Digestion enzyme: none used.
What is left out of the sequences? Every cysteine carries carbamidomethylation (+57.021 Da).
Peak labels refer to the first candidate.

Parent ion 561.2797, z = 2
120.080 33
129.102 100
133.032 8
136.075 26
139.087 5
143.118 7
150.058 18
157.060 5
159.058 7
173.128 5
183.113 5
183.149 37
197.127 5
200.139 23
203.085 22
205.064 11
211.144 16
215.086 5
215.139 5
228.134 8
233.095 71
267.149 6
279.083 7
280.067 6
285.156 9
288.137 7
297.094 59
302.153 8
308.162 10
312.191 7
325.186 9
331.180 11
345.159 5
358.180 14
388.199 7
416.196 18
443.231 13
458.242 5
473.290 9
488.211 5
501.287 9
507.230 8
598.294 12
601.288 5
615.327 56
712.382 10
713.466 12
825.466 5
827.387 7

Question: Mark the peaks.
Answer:
150.058: y1 +M
297.094: y2 +M[Oxidation]
507.230: y4 +PI
200.139: b2 +AK
331.180: b3 +M
388.199: b4 +G
501.287: b5 +I
615.327: b6 +N
712.382: b7 +P
825.466: b8 +I
233.095: y2-CH4SO
279.083: y2-H2O
443.231: y4-CH4SO
183.113: b2-NH3
598.294: b6-NH3
473.290: a5
285.156: int(GIN)
302.153: int(MGI)
325.186: int(INP)
358.180: int(PIM[Oxidation])
416.196: int(MGIN)

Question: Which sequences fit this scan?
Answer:
  AKMGINPIM[Oxidation]M (confidence 98%)

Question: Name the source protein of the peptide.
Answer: Ribulose bisphosphate carboxylase/oxygenase activase, chloroplastic (Rca, Q8GTY4, Medicago sativa), residues 15 to 24 (not unique: other genes encoding it, 2).

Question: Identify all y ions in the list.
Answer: y1, y2 and y4.

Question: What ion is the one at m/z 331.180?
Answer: What appears at m/z 331.180 is b3, namely the first 3 residues (AKM), charge 1+.

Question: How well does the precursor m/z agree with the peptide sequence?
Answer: Referenced to the computed m/z of 561.2794, the error is +0.5 ppm.